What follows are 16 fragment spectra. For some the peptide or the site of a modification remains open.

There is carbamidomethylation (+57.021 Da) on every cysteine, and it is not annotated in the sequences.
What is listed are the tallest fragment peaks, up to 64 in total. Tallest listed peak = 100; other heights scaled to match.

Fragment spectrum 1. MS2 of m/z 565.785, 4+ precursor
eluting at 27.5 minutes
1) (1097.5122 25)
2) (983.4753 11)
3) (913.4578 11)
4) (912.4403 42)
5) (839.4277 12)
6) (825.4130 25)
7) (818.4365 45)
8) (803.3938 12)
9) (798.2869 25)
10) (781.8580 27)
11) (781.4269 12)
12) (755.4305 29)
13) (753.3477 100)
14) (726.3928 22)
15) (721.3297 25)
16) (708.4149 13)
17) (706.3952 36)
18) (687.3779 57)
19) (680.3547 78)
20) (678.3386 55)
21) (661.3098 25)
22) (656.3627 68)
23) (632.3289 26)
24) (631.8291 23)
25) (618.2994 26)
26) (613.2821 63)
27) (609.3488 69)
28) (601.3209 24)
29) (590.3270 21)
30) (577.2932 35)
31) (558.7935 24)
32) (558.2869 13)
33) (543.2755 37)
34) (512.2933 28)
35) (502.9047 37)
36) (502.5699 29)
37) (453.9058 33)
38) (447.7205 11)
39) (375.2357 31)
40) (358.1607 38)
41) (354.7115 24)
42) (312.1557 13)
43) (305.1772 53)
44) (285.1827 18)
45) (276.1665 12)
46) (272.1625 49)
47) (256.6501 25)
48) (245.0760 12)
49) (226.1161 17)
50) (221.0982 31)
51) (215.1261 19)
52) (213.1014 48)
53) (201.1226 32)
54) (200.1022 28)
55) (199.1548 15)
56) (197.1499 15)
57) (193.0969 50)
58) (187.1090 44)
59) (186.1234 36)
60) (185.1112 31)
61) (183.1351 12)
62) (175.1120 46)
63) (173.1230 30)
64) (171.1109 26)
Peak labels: no assignments
Interpretation: none found

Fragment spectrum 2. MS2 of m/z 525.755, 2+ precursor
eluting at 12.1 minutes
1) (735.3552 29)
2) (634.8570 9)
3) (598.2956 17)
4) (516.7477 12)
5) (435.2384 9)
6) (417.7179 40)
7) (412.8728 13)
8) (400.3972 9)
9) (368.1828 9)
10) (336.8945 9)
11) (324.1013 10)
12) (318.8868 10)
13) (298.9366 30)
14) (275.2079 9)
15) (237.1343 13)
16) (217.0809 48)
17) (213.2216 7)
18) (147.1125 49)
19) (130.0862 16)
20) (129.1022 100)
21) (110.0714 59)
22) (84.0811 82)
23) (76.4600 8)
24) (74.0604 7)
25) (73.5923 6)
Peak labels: no assignments
Interpretation: not identified

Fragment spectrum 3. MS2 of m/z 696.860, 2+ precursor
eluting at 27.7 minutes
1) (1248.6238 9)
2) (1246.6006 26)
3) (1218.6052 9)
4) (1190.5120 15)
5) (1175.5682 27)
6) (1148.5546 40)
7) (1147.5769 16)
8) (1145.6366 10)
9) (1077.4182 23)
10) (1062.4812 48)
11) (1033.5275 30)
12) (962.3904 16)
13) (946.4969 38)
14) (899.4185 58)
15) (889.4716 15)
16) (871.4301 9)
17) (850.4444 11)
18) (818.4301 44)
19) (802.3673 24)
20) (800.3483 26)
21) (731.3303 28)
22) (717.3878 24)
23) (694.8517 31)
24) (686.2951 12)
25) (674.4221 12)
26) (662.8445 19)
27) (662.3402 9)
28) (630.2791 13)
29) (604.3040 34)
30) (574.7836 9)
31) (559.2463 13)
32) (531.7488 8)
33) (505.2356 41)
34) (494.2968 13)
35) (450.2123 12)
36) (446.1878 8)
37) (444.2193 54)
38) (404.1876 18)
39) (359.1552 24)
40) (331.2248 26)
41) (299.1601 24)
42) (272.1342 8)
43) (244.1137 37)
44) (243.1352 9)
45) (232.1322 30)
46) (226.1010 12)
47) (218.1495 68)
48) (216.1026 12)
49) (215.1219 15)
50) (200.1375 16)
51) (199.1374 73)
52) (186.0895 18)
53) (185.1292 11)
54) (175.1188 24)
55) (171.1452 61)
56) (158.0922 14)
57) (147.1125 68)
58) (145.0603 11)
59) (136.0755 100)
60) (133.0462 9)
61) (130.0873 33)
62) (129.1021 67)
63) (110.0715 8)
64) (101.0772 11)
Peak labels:
129.10,y1-H2O
130.09,y1-NH3
136.08,imm. Y
147.11,y1
200.14,y2-H2O
218.15,y2
444.22,internal GTRE
450.21,b8(2+)
494.30,y4
531.75,b9(2+)
800.35,b7
818.43,y7-H2O
871.43,a8
899.42,b8
1062.48,b9
1147.58,a10
1175.57,b10
1218.61,a11
1246.60,b11
Interpretation: (ac)-AGTREENVYLAK
Estimated confidence: 0.80
Probable second peptide in the scan: SGVDSGATLVTGGDR (2+, m/z 696.34): b2 145.06, y1 175.12, b4 359.16, y4 404.19, b5 446.19, y5 505.24, y6 604.30, y7 717.39, y9 889.47, y10 946.50, y11 1033.53, y12 1148.55

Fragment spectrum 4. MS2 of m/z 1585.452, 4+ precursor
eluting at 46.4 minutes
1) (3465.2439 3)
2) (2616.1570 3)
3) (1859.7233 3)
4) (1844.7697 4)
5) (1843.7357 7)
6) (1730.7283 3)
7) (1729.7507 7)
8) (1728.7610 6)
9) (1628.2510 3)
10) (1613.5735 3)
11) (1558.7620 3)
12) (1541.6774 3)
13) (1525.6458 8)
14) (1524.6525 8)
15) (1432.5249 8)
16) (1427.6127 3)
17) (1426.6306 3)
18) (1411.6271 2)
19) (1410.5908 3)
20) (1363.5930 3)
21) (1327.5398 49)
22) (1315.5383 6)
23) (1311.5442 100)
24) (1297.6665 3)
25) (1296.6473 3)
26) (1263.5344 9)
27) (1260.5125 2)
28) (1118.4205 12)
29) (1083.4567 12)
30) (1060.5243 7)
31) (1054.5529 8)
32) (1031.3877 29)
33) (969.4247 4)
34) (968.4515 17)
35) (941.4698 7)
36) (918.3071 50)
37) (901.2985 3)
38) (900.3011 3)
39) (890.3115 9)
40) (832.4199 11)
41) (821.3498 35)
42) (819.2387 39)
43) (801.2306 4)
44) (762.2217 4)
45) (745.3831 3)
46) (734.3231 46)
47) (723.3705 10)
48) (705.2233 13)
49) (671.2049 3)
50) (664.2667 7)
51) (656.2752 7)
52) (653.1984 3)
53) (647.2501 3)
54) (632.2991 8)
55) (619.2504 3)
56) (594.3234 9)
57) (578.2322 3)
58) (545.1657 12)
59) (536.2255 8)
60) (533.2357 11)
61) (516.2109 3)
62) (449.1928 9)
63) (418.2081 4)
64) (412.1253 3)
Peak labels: no assignments
Interpretation: unidentified

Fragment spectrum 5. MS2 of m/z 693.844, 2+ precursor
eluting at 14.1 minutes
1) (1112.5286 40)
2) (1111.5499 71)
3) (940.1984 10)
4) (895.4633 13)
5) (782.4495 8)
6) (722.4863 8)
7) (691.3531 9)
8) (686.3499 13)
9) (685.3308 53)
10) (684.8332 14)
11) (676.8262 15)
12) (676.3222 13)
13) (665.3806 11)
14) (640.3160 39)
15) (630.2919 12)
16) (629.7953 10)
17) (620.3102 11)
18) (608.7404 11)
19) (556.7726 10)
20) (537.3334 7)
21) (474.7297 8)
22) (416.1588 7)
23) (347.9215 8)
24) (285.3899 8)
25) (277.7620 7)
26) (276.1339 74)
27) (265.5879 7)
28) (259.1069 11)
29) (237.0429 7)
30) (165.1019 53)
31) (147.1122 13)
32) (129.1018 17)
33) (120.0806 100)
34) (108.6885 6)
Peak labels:
120.08,imm. F
129.10,y1-H2O
147.11,y1
259.11,b2-NH3
276.13,b2
537.33,y4
620.31,y10(2+)
665.38,y5
684.83,parent-H2O(2+)
685.33,parent-NH3(2+)
895.46,y7
1111.55,y9
Interpretation: FQSETEQRPHK
Estimated confidence: 0.90
PTMs: none

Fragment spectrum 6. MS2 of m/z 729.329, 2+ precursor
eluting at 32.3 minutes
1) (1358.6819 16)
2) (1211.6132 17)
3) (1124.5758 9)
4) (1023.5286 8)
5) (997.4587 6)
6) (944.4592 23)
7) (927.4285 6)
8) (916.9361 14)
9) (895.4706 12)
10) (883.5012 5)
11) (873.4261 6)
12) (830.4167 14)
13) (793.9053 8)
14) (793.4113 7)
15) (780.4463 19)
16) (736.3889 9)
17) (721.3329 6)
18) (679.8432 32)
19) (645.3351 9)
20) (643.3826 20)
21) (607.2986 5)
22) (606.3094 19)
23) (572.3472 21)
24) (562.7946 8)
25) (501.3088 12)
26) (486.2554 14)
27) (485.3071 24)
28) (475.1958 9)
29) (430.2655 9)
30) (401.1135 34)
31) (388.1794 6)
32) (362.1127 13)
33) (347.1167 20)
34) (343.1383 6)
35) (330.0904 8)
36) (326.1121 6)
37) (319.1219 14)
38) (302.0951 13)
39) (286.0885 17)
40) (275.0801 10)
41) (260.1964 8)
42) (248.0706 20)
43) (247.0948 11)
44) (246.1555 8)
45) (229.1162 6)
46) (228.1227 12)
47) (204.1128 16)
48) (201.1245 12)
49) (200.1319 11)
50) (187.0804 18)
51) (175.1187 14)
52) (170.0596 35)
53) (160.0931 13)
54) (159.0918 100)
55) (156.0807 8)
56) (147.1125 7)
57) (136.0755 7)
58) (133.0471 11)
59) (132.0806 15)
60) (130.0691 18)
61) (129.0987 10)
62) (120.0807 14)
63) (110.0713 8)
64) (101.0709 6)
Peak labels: no assignments
Interpretation: none found

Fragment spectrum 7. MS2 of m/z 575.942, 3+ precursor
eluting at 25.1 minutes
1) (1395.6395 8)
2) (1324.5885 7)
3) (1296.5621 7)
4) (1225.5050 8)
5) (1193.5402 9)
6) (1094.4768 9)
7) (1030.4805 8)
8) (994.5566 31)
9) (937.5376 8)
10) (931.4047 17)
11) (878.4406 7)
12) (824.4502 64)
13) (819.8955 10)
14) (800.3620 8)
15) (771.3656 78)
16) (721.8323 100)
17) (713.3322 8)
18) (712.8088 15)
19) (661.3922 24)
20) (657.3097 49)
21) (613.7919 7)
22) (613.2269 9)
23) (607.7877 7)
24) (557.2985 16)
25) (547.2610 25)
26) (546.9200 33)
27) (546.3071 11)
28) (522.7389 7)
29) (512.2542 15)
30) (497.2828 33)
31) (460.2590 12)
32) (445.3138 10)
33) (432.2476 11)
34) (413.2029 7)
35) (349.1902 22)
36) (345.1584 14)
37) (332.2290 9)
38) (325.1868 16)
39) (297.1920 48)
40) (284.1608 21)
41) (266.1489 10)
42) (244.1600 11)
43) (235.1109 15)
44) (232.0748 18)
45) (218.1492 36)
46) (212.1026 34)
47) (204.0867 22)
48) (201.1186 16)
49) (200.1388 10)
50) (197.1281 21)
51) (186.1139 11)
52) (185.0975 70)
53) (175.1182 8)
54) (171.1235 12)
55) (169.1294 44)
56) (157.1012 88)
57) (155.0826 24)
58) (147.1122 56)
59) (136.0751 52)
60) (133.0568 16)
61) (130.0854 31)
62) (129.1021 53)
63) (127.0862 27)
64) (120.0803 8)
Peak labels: no assignments
Interpretation: no confident match

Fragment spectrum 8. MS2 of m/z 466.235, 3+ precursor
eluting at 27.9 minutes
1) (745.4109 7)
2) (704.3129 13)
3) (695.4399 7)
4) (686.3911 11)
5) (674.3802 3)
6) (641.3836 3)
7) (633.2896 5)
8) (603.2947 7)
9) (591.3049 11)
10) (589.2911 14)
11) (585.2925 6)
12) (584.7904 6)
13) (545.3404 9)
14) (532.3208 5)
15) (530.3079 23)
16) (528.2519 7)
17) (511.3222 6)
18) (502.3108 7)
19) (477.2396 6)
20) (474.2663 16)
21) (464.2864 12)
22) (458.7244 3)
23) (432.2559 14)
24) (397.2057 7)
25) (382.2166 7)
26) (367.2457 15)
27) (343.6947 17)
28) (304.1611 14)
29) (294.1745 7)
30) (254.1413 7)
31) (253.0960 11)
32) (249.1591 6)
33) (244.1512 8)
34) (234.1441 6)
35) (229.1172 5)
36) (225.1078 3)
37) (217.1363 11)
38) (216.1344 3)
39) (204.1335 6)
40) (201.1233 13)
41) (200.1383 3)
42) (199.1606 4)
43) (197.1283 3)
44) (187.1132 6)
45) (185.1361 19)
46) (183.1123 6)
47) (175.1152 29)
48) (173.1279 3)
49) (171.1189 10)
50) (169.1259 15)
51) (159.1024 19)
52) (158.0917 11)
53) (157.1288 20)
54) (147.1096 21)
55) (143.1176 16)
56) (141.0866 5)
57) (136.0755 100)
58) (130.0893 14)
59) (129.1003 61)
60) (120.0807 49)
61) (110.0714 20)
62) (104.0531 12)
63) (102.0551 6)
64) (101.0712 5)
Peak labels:
102.06,imm. E
136.08,imm. Y
158.09,y1-NH3
304.16,y2
367.25,b3
474.27,y4
502.31,a4
530.31,b4
589.29,y5
704.31,y6
Interpretation: RPLYYDDGLER
Estimated confidence: 0.85
PTMs: none

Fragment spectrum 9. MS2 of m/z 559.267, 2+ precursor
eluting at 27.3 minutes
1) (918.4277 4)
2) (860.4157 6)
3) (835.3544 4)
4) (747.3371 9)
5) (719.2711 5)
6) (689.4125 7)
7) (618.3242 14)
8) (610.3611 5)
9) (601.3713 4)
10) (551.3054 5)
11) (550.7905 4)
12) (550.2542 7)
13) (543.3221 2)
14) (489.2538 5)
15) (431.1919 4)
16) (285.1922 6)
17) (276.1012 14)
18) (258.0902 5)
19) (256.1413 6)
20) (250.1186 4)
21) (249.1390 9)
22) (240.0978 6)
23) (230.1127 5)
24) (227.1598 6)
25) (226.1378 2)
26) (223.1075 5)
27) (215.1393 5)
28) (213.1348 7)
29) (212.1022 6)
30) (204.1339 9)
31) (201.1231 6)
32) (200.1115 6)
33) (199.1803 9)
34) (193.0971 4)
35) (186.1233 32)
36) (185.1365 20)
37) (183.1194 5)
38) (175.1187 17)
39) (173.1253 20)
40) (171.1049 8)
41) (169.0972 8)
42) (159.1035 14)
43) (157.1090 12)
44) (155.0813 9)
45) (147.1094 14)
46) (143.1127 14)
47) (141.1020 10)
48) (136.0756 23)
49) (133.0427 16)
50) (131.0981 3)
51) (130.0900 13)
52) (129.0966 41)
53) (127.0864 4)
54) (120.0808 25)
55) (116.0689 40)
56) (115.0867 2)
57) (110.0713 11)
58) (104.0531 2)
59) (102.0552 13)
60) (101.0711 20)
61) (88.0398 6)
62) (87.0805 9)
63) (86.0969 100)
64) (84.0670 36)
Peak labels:
86.10,imm. L/I
101.07,a1
102.06,imm. E
157.11,y1-H2O
175.12,y1
230.11,a2
240.10,b2-H2O
489.25,y3
550.25,parent-H2O(2+)
747.34,y5
860.42,y6
Interpretation: QEIEEQWR
Estimated confidence: 0.45

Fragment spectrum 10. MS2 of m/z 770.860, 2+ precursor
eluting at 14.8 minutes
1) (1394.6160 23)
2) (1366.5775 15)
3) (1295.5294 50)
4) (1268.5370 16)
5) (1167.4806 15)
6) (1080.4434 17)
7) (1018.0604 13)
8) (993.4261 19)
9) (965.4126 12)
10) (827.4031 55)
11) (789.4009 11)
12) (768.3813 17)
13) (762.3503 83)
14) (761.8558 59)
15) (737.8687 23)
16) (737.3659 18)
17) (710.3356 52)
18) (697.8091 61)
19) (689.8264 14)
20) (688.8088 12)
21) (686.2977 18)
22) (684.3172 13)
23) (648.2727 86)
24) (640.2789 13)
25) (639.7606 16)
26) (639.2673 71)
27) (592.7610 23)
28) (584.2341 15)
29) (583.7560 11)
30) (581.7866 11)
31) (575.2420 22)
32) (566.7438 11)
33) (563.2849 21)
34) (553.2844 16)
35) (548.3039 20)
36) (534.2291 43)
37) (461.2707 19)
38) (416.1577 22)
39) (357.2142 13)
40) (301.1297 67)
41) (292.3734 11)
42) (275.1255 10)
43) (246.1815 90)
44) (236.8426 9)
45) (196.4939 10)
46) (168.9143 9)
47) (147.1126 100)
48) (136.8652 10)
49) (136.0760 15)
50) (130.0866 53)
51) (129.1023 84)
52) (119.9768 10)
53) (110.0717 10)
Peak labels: no assignments
Interpretation: not identified

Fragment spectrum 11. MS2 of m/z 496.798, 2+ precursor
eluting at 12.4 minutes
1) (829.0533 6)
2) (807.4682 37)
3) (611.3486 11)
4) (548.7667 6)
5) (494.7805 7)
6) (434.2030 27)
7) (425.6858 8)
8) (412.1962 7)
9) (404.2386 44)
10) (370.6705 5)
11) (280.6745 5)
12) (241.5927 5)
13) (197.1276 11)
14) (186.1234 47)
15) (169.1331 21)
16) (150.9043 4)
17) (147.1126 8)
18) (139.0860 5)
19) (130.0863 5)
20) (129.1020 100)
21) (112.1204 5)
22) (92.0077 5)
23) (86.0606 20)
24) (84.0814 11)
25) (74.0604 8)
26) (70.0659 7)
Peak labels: no assignments
Interpretation: no peptide assigned

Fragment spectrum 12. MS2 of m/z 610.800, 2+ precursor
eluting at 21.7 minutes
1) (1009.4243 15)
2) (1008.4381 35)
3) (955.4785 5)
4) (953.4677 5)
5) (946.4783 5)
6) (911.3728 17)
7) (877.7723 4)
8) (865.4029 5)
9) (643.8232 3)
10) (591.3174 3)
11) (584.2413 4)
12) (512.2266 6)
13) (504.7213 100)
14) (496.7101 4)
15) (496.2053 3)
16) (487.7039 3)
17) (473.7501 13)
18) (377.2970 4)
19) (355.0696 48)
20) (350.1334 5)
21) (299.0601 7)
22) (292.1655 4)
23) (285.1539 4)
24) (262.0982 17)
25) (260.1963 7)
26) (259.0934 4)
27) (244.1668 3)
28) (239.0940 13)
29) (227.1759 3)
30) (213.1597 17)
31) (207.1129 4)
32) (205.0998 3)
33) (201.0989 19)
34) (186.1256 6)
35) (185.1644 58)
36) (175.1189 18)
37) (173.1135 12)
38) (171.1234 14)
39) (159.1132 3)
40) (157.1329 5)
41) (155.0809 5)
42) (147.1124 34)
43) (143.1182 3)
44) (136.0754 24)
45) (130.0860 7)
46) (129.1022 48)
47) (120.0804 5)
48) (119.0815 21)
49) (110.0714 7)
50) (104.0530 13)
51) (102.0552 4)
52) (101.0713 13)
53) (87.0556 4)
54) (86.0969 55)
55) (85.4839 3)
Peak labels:
86.10,imm. L/I
87.06,imm. N
129.10,y1-H2O
130.09,y1-NH3
136.08,imm. Y
147.11,y1
155.08,internal PG
185.16,a2
213.16,b2
496.21,y9-NH3(2+)
504.72,y9(2+)
512.23,y4
584.24,internal PGNNNS
911.37,y8
1008.44,y9
Interpretation: VIPGNNNSYDK
Estimated confidence: 0.50

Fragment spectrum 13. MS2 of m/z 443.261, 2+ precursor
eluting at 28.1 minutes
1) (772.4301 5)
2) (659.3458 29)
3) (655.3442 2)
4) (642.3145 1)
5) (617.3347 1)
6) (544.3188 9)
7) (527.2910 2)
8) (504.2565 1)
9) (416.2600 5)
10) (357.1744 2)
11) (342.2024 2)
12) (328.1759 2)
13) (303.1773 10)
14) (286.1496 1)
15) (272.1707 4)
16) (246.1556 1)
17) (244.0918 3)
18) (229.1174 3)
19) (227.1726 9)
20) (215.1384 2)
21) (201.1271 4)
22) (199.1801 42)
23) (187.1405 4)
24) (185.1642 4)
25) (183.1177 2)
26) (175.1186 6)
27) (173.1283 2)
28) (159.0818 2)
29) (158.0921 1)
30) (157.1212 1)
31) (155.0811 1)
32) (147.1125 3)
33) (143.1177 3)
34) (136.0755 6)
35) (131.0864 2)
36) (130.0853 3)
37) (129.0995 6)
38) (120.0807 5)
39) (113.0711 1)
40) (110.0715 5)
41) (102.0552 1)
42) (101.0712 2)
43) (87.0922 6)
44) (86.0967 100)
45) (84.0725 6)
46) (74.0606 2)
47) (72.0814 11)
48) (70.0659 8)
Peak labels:
86.10,imm. L/I
101.07,imm. Q
158.09,y1-NH3
175.12,y1
199.18,a2
227.17,b2
229.12,internal LD
244.09,internal DQ
246.16,y2
286.15,y3-NH3
303.18,y3
342.20,b3
357.17,internal LDQ
416.26,y4
527.29,y5-NH3
544.32,y5
642.31,y6-NH3
659.35,y6
772.43,y7
Interpretation: LLDQLGAR
Estimated confidence: 0.99
PTMs: none

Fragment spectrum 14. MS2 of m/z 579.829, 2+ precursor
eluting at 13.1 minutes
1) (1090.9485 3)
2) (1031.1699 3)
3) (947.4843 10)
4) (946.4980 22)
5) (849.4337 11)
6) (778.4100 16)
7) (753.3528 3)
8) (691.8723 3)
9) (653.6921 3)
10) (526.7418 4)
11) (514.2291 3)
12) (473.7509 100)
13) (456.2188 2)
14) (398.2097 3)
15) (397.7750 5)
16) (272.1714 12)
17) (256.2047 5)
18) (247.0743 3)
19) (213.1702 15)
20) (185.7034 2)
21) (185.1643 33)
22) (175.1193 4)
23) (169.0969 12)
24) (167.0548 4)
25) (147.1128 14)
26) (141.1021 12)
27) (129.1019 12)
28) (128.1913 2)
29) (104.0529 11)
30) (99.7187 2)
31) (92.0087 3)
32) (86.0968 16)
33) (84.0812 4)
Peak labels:
84.08,imm. K-NH3
86.10,imm. L/I
129.10,y1-H2O
141.10,internal PA-CO
147.11,y1
169.10,internal PA
185.16,a2
473.75,y11(2+)
778.41,y9
849.43,y10
946.50,y11
Interpretation: VIPAGSTSGGGKK
Estimated confidence: 0.75

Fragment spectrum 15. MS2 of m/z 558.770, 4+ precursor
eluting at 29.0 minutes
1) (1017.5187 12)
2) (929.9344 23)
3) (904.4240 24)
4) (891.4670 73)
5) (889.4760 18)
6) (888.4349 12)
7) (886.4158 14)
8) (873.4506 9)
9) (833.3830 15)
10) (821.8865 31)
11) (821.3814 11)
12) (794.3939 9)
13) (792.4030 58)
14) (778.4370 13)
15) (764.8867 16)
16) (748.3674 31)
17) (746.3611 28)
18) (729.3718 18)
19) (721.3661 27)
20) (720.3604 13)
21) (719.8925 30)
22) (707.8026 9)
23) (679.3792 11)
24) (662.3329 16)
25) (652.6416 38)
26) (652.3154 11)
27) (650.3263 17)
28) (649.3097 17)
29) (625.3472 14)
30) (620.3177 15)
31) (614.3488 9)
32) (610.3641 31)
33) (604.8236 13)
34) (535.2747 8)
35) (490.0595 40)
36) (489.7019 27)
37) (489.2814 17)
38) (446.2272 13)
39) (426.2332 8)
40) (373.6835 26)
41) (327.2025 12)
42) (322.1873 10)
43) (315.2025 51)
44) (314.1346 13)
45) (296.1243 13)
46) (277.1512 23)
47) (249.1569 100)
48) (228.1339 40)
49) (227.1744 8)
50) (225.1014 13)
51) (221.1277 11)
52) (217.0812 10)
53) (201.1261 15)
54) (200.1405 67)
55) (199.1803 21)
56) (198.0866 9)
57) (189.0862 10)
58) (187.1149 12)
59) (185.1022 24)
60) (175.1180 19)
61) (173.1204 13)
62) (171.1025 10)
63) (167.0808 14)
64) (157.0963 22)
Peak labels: no assignments
Interpretation: unidentified

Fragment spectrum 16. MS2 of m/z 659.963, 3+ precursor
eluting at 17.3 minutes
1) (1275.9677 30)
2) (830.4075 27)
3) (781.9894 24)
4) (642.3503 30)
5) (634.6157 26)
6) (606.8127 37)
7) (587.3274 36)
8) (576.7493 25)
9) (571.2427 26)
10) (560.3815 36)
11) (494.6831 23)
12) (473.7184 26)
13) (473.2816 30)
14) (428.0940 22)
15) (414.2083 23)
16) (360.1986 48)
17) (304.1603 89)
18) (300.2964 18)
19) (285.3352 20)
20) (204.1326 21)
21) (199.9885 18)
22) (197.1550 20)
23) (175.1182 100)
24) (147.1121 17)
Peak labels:
175.12,y1
360.20,y3
473.28,y4
587.33,y5
830.41,y8
Interpretation: SDKKADEGDDSGDANIANR
Estimated confidence: 0.90
PTMs: none

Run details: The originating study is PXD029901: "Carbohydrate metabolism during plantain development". The sample was taken from Musa AAB Group. Experimental condition: material: fruit pulp; extract: phenol extraction, ammonium acetate precipitation, tryptic digest. enzyme=trypsin. The peptides were measured on Q Exactive.